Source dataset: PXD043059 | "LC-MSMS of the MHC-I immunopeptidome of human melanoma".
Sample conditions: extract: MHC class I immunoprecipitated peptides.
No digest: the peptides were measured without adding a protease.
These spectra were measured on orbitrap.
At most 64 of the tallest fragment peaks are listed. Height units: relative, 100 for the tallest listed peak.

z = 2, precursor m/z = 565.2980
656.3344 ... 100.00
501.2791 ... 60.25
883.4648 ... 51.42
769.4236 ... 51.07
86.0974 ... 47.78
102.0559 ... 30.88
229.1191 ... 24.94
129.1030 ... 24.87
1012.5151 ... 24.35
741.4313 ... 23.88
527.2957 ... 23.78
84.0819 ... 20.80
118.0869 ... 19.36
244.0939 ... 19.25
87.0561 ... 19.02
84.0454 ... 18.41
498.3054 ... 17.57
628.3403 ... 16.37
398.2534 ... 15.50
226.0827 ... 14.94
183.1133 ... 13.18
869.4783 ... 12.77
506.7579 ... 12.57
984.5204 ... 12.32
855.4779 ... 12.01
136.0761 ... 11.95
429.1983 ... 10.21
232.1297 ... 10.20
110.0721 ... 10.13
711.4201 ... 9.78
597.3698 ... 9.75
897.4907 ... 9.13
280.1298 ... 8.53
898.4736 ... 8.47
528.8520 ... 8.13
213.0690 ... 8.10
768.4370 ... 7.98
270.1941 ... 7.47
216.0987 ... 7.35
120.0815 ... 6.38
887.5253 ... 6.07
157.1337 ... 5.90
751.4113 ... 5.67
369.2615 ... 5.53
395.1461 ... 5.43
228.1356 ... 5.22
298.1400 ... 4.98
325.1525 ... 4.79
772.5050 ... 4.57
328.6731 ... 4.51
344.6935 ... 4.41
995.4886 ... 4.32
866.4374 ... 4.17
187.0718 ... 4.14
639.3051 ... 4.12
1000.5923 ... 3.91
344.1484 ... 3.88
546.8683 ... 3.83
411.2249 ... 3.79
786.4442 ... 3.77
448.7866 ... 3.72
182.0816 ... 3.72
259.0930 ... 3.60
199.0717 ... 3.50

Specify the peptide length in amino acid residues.
A total of 9 residues.

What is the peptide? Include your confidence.
RLQEEINEV (prob. 0.99)

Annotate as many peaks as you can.
imm E-H2O (84.0454); imm L/I (86.0974); imm N (87.0561); imm E (102.0559); y1 (118.0869); NE-CO internal (216.0987); NE-H2O internal (226.0827); IN internal (228.1356); y2-H2O (229.1191); NE internal (244.0939); EE internal (259.0930); b2 (270.1941); b5^2 (328.6731); y3-NH3 (344.1484); b3 (398.2534); b8^2 (506.7579); b4 (527.2957); a5 (628.3403); b5-NH3 (639.3051); b5 (656.3344); a6 (741.4313); b6-H2O (751.4113); b6 (769.4236); a7 (855.4779); b7-NH3 (866.4374); b7 (883.4648); a8 (984.5204); b8-NH3 (995.4886); b8 (1012.5151)

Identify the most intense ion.
m/z 656.3344 is labelled b5, which refers to the first 5 residues (RLQEE), charge 1+.

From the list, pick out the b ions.
b2, b3, b4, b5, b6, b7 and b8.

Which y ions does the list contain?
y1.

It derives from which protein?
Inhibitor of nuclear factor kappa-B kinase-interacting protein (IKBIP, Q70UQ0), residues 121 to 129.